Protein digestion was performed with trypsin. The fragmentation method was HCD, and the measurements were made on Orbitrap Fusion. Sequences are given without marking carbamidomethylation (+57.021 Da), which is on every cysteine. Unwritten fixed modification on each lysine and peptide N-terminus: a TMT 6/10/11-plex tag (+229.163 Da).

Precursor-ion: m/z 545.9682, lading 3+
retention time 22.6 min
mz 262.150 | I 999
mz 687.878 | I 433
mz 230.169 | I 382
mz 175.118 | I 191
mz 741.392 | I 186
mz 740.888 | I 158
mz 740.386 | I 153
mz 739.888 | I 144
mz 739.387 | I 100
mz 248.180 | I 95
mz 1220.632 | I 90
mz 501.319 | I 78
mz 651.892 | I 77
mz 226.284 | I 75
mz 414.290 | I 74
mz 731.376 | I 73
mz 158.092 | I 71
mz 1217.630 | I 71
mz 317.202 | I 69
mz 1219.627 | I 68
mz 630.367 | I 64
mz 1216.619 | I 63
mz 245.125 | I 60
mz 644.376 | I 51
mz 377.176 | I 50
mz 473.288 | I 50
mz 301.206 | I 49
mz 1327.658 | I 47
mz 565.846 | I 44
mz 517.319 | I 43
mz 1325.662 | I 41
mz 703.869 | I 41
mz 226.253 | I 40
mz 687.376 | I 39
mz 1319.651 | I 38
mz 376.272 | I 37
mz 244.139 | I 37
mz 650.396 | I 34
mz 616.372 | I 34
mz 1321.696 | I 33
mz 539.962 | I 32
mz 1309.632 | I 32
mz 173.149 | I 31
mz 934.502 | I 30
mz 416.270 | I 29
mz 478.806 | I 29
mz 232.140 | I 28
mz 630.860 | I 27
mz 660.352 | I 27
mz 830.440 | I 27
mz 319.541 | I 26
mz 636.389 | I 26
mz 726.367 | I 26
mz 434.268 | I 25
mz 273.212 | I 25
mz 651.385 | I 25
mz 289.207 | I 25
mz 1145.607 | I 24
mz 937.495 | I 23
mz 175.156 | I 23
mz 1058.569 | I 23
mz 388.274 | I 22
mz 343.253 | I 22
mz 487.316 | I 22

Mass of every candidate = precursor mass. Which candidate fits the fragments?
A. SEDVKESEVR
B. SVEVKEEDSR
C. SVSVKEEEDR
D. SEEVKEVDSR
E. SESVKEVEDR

Candidate B: SVEVKEEDSR. Matched b and y ions by option: 3 for A, 12 for B, 5 for C, 7 for D and 3 for E.

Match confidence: 0.99
Assignments:
158.092  y1-NH3+
175.118  y1+
230.169  whole tag
244.139  y2-H2O+
245.125  y2-NH3+
262.150  y2+
289.207  a1+
317.202  b1+
377.176  y3+
388.274  a2+
416.270  b2+
501.319  b5++
517.319  a3+
539.962  precursor-H2O+++
565.846  b6++
630.367  b7++
644.376  b4+
660.352  y9++
687.878  b8++
731.376  KEED internal
1220.632  y8+